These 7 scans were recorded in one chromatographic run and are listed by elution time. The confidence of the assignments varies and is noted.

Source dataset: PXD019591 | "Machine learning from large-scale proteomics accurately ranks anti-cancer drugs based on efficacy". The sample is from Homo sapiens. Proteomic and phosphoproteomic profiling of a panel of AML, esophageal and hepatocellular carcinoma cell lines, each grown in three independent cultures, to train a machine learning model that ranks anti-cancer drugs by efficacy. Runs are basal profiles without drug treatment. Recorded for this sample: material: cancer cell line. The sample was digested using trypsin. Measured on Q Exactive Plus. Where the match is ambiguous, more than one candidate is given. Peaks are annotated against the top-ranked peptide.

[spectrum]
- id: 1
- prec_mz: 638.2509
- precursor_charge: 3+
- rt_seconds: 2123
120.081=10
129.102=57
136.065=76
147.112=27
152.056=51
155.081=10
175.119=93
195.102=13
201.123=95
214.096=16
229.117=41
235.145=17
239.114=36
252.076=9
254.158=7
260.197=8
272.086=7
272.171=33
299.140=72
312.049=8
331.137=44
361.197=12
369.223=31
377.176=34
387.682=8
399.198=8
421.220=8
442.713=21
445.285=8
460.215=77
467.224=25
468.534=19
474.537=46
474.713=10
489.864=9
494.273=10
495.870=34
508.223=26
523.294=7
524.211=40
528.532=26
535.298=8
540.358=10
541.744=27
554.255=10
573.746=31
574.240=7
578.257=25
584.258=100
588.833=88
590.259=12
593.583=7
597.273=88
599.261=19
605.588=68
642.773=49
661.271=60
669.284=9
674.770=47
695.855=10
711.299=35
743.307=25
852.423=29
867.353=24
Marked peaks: 175.12 -> y1, 201.12 -> a2, 229.12 -> b2, 299.14 -> y5-CH4SO++, 331.14 -> y5++, 377.18 -> y3, 387.68 -> y6++, 442.71 -> y8-CH4SO++, 460.22 -> y4-CH4SO, 467.22 -> b4, 474.71 -> y8++, 524.21 -> y4, 528.53 -> y13+++, 554.26 -> b5, 573.75 -> y10-H3PO4++, 597.27 -> y5-CH4SO, 605.59 -> precursor-H3PO4+++, 661.27 -> y5, 669.28 -> b6, 674.77 -> y12-H3PO4++, 743.31 -> y13-H3PO4++, 867.35 -> b8-H3PO4
Candidate: DLTHSDS(ph)ESSLHM(ox)SDR (confidence 0.65) / DLTHSDSES(ph)SLHM(ox)SDR (confidence 0.20) / DLTHSDSESS(ph)LHM(ox)SDR (confidence 0.10)
The peaks do not settle the modification site.

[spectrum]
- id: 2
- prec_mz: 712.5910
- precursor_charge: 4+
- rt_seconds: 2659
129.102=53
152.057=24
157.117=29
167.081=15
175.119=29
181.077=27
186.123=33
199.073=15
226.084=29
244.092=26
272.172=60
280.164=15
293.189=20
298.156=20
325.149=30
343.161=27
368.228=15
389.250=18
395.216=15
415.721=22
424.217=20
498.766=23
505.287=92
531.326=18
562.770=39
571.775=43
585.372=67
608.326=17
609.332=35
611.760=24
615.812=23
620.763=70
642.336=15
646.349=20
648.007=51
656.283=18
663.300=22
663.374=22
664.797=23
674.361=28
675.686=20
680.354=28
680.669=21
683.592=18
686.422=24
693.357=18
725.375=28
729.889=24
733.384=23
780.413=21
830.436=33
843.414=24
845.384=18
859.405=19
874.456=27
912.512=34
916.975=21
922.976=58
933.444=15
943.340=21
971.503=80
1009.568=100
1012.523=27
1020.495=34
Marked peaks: 175.12 -> y1, 186.12 -> y3-H2O++, 226.08 -> b2-H2O, 244.09 -> b2, 293.19 -> y5++, 325.15 -> b3-H2O, 343.16 -> b3, 389.25 -> y3, 424.22 -> b4-H2O, 505.29 -> y9++, 585.37 -> y5, 608.33 -> y11-H3PO4++, 609.33 -> b6-H2O, 680.35 -> y13-H3PO4++, 680.67 -> y19+++, 686.42 -> y6, 729.89 -> y14-H3PO4++, 780.41 -> y15-H3PO4++, 874.46 -> y17-H3PO4++, 912.51 -> y8, 922.98 -> y18-H3PO4++, 971.50 -> y19-H3PO4++, 1009.57 -> y9, 1020.50 -> y19++
Candidate: QDVVGKT(ph)PPSTTVGSHS(ph)PPETPVLTR (confidence 0.90) / QDVVGKT(ph)PPSTTVGS(ph)HSPPETPVLTR (confidence 0.05)
The peaks do not settle the modification site.
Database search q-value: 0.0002

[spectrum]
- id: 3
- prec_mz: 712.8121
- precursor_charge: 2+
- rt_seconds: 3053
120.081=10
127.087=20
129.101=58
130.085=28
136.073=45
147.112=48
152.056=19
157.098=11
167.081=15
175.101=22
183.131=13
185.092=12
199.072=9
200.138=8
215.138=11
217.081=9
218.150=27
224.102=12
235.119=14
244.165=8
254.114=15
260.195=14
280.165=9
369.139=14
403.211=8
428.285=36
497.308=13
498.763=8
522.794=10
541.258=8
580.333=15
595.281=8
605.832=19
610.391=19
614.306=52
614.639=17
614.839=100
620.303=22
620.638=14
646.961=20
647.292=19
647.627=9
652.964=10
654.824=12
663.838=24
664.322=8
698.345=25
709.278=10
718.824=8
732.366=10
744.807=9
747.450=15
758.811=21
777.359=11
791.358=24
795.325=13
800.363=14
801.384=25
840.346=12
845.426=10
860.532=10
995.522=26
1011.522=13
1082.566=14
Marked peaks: 129.10 -> y1-H2O, 130.09 -> y1-NH3, 147.11 -> y1, 157.10 -> a2, 167.08 -> b2-H2O, 185.09 -> b2, 200.14 -> y2-H2O, 218.15 -> y2, 254.11 -> b3-H3PO4, 369.14 -> b4-H3PO4, 428.29 -> y4, 497.31 -> y5-H3PO4, 595.28 -> y5, 610.39 -> y6-H3PO4, 620.30 -> y11-H3PO4++, 732.37 -> b7-H3PO4, 747.45 -> y7-H3PO4, 845.43 -> y7, 860.53 -> y8-H3PO4
Candidate: SPS(ph)DLHIS(ph)PLAK (confidence 0.65) / S(ph)PSDLHIS(ph)PLAK (confidence 0.30)
The peaks do not settle the modification site.

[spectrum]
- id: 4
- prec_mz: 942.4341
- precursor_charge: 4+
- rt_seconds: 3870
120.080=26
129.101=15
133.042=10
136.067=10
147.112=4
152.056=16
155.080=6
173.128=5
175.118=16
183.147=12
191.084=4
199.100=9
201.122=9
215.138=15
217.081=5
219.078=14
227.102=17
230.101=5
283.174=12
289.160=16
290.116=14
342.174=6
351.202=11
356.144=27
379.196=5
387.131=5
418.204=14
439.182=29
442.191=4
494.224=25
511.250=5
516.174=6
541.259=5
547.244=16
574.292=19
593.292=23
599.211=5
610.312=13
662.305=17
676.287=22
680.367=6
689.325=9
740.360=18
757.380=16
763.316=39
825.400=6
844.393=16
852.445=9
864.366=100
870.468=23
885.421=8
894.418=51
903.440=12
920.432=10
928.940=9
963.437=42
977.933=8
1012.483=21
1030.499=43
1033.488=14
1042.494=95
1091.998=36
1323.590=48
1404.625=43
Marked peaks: 120.08 -> imm(F), 133.04 -> imm(C(cam)), 155.08 -> int(GP), 173.13 -> int(TV-CO), 175.12 -> y1, 201.12 -> int(TV), 217.08 -> int(SE), 227.10 -> int(PE), 283.17 -> int(PGK), 289.16 -> y2, 356.14 -> int(PEE), 379.20 -> b4-NH3, 387.13 -> int(C(cam)PE), 418.20 -> y3, 442.19 -> int(PSQE), 494.22 -> b5-NH3, 511.25 -> b5, 516.17 -> int(C(cam)PEE), 541.26 -> int(PSQEV), 547.24 -> y4, 593.29 -> b6-NH3, 610.31 -> b6, 676.29 -> y5, 740.36 -> b7-NH3, 757.38 -> b7, 763.32 -> y6, 864.37 -> y7, 870.47 -> b8, 885.42 -> y16-H2O++, 894.42 -> y16++, 928.94 -> y17-H3PO4++, 963.44 -> y8, 1012.48 -> b9-H2O, 1030.50 -> b9, 1042.49 -> y20-H3PO4++, 1404.63 -> y12
Candidate: QGPIDVFLC(cam)PEETVGGIS(ph)PGKTPSQEVTSEEENR (confidence 0.95)
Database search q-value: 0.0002

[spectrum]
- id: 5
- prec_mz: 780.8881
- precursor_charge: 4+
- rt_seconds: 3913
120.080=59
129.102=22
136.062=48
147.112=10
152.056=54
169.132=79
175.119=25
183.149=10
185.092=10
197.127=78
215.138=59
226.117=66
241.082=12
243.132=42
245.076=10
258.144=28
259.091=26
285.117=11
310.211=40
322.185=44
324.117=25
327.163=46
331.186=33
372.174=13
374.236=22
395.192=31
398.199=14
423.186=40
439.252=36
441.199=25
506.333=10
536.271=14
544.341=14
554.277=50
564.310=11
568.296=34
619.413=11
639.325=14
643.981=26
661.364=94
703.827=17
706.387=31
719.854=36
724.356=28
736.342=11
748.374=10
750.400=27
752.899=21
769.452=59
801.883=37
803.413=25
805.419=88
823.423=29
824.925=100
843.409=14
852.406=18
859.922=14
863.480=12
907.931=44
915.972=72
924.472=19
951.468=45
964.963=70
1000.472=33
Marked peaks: 120.08 -> imm(F), 129.10 -> y1-H2O, 147.11 -> y1, 245.08 -> b2, 258.14 -> y2-NH3, 310.21 -> int(PVL), 324.12 -> b3-H2O, 327.16 -> int(PQT), 372.17 -> int(LEE), 374.24 -> y3, 398.20 -> int(APQT), 423.19 -> b4-H2O, 439.25 -> int(PVLE), 441.20 -> b4, 506.33 -> int(PVLPV), 536.27 -> b5-H2O, 544.34 -> y5, 554.28 -> b5, 568.30 -> int(PVLEE), 619.41 -> int(PVLPVL), 703.83 -> y12++, 750.40 -> b7, 752.90 -> y14-H3PO4++, 769.45 -> y7, 801.88 -> y14++, 803.41 -> y15-H3PO4++, 843.41 -> y15-H2O++, 852.41 -> y15++, 863.48 -> b8, 907.93 -> y16-NH3++, 915.97 -> y17-H3PO4++, 964.96 -> y17++, 1000.47 -> y18++
Candidate: EDPVLPVLEEAPQTPVAFDHS(ph)PQGLVQK (confidence 0.99)
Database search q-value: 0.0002

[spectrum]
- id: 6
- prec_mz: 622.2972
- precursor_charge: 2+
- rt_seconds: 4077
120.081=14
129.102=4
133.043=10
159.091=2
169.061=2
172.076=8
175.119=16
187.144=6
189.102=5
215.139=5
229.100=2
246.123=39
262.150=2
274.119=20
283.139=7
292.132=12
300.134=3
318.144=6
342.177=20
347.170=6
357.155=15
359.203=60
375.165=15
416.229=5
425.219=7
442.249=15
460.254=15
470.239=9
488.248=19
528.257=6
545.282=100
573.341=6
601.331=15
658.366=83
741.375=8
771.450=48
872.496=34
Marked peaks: 120.08 -> imm(F), 159.09 -> imm(W), 175.12 -> y1, 187.14 -> int(TL-CO), 215.14 -> int(TL), 262.15 -> y2, 274.12 -> b3-H3PO4, 342.18 -> y3-NH3, 359.20 -> y3, 375.17 -> b4-H3PO4, 488.25 -> b5-H3PO4, 528.26 -> y4-NH3, 545.28 -> y4, 601.33 -> b6-H3PO4, 658.37 -> y5, 771.45 -> y6, 872.50 -> y7
Candidate: GS(ph)FTLLWPSR (confidence 0.98)

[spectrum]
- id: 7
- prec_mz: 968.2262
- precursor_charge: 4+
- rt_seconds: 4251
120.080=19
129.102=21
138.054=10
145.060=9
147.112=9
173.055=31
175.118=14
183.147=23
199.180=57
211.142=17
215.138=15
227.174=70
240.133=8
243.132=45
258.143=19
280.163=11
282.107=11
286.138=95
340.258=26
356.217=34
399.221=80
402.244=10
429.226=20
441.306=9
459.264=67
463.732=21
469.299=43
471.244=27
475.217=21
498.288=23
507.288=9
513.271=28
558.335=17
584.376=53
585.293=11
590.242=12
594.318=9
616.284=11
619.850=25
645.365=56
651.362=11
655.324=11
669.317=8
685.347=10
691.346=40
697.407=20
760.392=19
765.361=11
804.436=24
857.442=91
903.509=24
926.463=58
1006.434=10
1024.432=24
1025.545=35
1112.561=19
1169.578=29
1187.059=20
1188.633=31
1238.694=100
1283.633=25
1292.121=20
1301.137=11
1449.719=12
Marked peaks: 120.08 -> imm(F), 145.06 -> int(GS), 175.12 -> y1, 183.15 -> int(PI-CO), 199.18 -> a2, 211.14 -> int(PI), 215.14 -> int(LE-CO), 227.17 -> b2, 240.13 -> int(LGS-H2O), 243.13 -> int(LE), 258.14 -> int(LGS), 340.26 -> b3, 356.22 -> int(ILE), 402.24 -> y4, 429.23 -> y9++, 441.31 -> a4, 459.26 -> y5, 463.73 -> y10-H3PO4++, 469.30 -> b4, 471.24 -> int(LELD), 475.22 -> int(PTFE), 513.27 -> y11-H3PO4++, 558.34 -> y6, 585.29 -> y13-H3PO4++, 645.37 -> y7, 685.35 -> int(PTFEPI), 697.41 -> b6, 760.39 -> y8, 857.44 -> y9, 926.46 -> y10-H3PO4, 1006.43 -> y10-H2O, 1024.43 -> y10, 1112.56 -> y12-H3PO4, 1169.58 -> y13-H3PO4, 1283.63 -> y14-H3PO4, 1301.14 -> y27-H3PO4++
Candidate: LILELDPTFEPIPTHMNALGSQANGSVS(ph)PDSVGGGLR (confidence 0.90)
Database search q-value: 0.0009